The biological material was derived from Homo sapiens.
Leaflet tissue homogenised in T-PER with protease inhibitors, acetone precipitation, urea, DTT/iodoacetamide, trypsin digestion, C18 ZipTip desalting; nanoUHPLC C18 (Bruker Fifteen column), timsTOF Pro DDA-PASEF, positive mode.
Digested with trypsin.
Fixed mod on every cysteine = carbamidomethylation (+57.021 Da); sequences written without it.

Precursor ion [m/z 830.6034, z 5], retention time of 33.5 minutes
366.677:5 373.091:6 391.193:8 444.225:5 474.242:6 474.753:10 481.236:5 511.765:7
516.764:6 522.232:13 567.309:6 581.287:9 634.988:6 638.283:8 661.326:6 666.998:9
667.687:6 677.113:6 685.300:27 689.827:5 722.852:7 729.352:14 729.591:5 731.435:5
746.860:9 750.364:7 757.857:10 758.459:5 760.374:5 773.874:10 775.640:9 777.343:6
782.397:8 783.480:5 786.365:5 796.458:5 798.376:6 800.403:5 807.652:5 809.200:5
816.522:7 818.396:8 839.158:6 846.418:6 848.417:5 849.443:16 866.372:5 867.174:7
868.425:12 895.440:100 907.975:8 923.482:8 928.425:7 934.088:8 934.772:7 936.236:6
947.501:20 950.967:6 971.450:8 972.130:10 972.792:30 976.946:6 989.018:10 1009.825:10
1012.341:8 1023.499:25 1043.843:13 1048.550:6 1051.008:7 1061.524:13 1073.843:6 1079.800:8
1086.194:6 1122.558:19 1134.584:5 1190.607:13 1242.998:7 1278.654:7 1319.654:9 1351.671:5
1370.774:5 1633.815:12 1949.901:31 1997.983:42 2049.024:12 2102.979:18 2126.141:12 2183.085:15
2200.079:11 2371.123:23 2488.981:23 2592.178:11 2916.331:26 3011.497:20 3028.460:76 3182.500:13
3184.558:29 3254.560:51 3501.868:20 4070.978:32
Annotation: 391.193: y3; 522.232: y4; 685.300: y5; 773.874: b14-NH3 2+; 798.376: y6; 895.440: y7; 972.130: b27 3+; 1009.825: b28 3+; 1023.499: y9; 1051.008: y19 2+; 1122.558: y10; 1949.901: b18; 2049.024: b19; 2183.085: y20-NH3; 2200.079: y20; 3254.560: b31
Sequence: LRGEQMASYFGHSVAVTDVN(+0.98)GDGRHDLLVGAPLYMESR 40%; alternatively another sequence or form 60%
Neutral mass: 4147.981 Da